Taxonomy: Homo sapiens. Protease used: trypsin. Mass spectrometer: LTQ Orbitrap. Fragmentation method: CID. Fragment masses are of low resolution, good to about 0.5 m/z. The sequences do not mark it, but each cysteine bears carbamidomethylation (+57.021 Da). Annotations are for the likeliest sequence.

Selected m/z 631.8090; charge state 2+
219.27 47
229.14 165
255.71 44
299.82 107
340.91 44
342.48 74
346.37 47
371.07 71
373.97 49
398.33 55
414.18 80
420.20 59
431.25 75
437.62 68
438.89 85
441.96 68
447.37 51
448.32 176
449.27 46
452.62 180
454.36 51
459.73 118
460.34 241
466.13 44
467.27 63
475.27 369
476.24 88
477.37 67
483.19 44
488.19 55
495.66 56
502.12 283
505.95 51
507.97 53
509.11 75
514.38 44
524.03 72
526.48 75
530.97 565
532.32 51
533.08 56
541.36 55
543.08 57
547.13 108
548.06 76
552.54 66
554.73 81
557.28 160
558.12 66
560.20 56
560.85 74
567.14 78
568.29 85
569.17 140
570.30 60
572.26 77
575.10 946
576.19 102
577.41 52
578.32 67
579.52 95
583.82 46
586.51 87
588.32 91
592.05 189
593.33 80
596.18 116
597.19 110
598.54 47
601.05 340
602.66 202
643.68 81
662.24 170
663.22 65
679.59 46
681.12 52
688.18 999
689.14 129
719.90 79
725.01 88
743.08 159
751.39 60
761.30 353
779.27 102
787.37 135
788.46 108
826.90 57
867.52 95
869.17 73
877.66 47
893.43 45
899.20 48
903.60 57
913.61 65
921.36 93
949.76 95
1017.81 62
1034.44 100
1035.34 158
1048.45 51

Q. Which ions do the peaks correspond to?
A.
y2 +PL	229.14
y4 +CL	502.12
y5 +V	601.05
y6 +S	688.18
y7 +V	787.37
b5	575.10
b6 +S	662.24
b7 +V	761.30
b8 +C	921.36
b9 +L	1034.44
b5-H2O	557.28
b5-H2O isotope	558.12
b5 isotope	576.19
b6 isotope	663.22
y6 isotope	689.14

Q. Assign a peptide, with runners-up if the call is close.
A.
* SCEVVSVCLPL	near certain